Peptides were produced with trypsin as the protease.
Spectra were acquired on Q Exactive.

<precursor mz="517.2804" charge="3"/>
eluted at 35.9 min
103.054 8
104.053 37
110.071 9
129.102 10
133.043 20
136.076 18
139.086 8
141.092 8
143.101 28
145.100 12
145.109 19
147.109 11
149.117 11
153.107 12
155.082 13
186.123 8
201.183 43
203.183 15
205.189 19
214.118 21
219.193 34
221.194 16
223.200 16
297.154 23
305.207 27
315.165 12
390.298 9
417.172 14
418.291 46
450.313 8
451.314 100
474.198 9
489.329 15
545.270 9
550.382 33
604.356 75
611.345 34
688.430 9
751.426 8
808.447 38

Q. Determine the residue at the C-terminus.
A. Lysine, K.

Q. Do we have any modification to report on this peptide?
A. Yes: an iTRAQ 8-plex tag on the N-terminus, carbamidomethylation on C7 and an iTRAQ 8-plex tag on K8.

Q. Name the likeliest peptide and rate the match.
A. [iTRAQ8plex]-IADFGMC[Carbamidomethyl]K[iTRAQ8plex], good; else [iTRAQ8plex]-LADFGMC[Carbamidomethyl]K[iTRAQ8plex], speculative
These differ only by I and L, which have the same mass.

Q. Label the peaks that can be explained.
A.
- 104.053: M immonium
- 133.043: C(cam) immonium
- 390.298: a1
- 418.291: b1
- 451.314: y1
- 489.329: b2
- 604.356: b3
- 611.345: y2
- 751.426: b4
- 808.447: b5

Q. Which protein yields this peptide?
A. Protein kinase C (PRKCQ, A0A5B8WEK9), residues 530 to 537 (shared; other genes: 1).